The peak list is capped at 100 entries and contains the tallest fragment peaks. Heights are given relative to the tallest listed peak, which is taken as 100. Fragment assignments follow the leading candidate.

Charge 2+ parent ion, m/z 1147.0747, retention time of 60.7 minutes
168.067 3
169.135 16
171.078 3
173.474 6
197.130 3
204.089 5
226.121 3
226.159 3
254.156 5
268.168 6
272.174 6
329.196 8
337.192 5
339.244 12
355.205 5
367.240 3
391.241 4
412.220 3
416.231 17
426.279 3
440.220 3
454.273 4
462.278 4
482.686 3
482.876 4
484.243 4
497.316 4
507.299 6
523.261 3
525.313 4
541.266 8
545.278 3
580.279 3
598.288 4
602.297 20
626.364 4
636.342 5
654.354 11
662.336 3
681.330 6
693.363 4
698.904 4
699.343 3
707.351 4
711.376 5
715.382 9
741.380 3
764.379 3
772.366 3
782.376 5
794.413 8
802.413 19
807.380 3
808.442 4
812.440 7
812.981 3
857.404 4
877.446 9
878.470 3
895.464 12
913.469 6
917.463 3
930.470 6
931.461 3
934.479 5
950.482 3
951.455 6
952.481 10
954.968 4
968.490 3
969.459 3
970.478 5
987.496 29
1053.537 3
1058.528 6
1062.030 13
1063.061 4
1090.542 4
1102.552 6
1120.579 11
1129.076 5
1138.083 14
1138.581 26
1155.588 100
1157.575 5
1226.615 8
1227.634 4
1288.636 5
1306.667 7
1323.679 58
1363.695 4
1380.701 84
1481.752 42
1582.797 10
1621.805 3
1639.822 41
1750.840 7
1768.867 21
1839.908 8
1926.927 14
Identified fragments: y2 272.174, y3 329.196, y4 416.231, y5 545.278, y6 602.297, y7 715.382, y8 802.413, y9 930.470, y10 987.496, y11 1058.528, y12 1155.588, y13 1226.615, y14 1323.679, y14^2 662.336, y15 1380.701, y16 1481.752, y16^2 741.380, y17 1582.797, y18 1639.822, y19 1768.867, y20 1839.908, y21 1926.927, y23^2 1062.030, y24^2 1090.542, b3 268.168, b4 367.240, b5 454.273, b6 525.313, b7 654.354, b8 711.376, b10 913.469, b13 1138.581, b15 1306.667, b16 1363.695, y18-H2O 1621.805, y19-H2O 1750.840, y21-H2O^2 954.968, b6-H2O 507.299, b7-H2O 636.342, b8-H2O 693.363, b9-H2O 794.413, b10-H2O 895.464, b11-H2O 952.481, b13-H2O 1120.579, a4 339.244, a6 497.316, prec-H2O^2 1138.083, internal-PV-CO 169.135, internal-PV 197.130, internal-GPA 226.121, internal-PAPA 337.192, internal-PVSAE 484.243, internal-PVSAEG 541.266
First choice: LGPVSAEGTTGPAPAGQSLGESGPR - 0.99
Mods: none
Matched intensity: 80%
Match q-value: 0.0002
Measured neutral mass: 2292.135 Da
Order not fixed by the main ion series: P24-R25

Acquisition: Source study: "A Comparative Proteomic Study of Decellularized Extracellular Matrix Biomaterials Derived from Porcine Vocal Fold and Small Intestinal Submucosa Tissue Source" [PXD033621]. The sample was taken from Sus scrofa. Sample conditions: material: small intestinal submucosa; treatment: decellularized (commercial). Enzyme used for proteolysis: trypsin. The measurements were made on Orbitrap Fusion.